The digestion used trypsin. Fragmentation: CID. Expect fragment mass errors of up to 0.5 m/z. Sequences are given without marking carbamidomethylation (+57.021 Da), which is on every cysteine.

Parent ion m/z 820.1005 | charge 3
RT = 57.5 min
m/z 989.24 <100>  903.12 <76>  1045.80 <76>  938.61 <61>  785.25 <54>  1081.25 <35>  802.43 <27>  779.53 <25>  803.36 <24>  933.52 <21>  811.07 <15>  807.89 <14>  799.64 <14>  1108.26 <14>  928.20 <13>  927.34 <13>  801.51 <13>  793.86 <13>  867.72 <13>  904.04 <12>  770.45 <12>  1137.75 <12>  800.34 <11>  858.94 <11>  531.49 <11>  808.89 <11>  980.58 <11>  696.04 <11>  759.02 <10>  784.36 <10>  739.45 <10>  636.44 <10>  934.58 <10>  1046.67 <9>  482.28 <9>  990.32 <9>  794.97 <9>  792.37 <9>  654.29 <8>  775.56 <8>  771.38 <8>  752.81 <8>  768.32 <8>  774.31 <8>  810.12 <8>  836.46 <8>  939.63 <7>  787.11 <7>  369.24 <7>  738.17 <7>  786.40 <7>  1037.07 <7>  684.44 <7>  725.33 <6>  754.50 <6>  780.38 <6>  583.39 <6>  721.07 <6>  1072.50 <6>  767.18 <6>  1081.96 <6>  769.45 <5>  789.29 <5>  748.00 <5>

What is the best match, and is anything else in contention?
#1 SPLALTAAQQSSLEKPDAAALGYR, 99%

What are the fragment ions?
933.52: y9
531.49: y10(2+)
696.04: y13(2+)
739.45: y14(2+)
867.72: y16(2+)
903.12: y17(2+)
938.61: y18(2+)
989.24: y19(2+)
1045.80: y20(2+)
1081.25: y21(2+)
1137.75: y22(2+)
759.02: y22(3+)
369.24: b4
482.28: b5
583.39: b6
654.29: b7
725.33: b8
636.44: b7-H2O
754.50: b15-H2O(2+)
934.58: y9+i

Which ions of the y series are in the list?
y9, y10, y13, y14, y16, y17, y18, y19, y20, y21 and y22.